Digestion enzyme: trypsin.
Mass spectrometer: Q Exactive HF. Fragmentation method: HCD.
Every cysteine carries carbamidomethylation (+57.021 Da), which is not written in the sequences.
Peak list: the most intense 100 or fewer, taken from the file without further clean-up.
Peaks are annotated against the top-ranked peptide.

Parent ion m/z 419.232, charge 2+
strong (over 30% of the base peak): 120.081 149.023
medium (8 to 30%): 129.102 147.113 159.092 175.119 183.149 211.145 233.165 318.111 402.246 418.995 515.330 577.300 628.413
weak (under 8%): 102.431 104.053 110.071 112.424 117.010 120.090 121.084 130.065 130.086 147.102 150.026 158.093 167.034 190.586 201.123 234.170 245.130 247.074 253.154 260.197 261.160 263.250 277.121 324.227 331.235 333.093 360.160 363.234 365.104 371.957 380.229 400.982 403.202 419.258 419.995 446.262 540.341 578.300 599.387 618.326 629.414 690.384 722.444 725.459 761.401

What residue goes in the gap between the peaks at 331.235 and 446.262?
The spacing comes out at 115.027. That corresponds to aspartate (D), residue mass 115.027.

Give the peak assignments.
104.053 -> immonium M, 120.081 -> immonium F, 121.084 -> immonium F isotope, 129.102 -> y1-H2O, 130.086 -> y1-NH3, 147.113 -> y1, 233.165 -> a2, 234.170 -> a2 isotope, 260.197 -> y2, 261.160 -> b2, 318.111 -> MDA internal, 331.235 -> y3, 360.160 -> LMD internal, 446.262 -> y4, 577.300 -> y5, 578.300 -> y5 isotope, 690.384 -> y6

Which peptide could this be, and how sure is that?
FLMDALK - 0.99

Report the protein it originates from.
DUF4476 domain-containing protein (CHLRE_10g424600v5, A0A2K3D9F4), residues 1135 to 1141.